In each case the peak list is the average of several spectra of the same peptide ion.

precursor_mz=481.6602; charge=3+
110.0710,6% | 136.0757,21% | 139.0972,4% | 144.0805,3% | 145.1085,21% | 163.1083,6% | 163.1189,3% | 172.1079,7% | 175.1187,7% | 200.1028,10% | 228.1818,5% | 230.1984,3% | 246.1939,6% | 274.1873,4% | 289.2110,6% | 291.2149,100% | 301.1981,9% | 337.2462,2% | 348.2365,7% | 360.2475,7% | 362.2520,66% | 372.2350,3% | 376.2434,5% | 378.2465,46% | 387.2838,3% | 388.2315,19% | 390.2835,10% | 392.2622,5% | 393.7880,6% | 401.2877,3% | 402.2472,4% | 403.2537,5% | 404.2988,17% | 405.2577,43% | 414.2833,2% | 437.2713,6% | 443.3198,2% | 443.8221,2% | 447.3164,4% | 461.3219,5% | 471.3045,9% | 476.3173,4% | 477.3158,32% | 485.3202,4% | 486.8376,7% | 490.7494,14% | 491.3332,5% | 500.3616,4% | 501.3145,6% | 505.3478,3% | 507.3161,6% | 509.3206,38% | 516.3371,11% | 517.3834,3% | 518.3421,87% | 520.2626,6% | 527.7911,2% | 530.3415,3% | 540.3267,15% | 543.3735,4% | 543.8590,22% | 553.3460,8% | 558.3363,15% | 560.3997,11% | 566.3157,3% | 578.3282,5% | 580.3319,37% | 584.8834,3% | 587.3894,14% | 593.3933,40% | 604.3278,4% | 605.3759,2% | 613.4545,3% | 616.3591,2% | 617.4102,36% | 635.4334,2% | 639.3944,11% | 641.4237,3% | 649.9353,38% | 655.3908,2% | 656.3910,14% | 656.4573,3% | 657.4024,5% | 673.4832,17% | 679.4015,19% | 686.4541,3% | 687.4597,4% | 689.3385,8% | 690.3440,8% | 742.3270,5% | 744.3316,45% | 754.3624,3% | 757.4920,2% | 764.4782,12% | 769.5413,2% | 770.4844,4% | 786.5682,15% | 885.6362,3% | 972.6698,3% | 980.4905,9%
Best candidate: [iTRAQ4plex]-IVNSVLLLK[iTRAQ4plex]R, 0.99
Mods: an iTRAQ 4-plex tag on the N-terminus and an iTRAQ 4-plex tag on K9 | Intensity explained: 20% | Residues the ladder does not order: none
Annotation: {"145.11": "whole tag", "175.12": "y1", "230.20": "a1", "337.25": "y4++", "393.79": "y5++", "443.32": "y6++", "443.82": "y6++ isotope", "447.32": "y2", "471.30": "b3", "486.84": "y7++", "530.34": "a4", "540.33": "b4-H2O", "543.37": "y3-NH3", "543.86": "y8++", "558.34": "b4", "560.40": "y3", "584.88": "y9-NH3++", "593.39": "y9++", "639.39": "b5-H2O", "656.46": "y4-NH3", "657.40": "b5", "673.48": "y4", "769.54": "y5-NH3", "770.48": "b6", "786.57": "y5", "885.64": "y6", "972.67": "y7"}

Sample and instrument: The sample under study is from Plasmodium falciparum. The spectra were recorded with HCD fragmentation.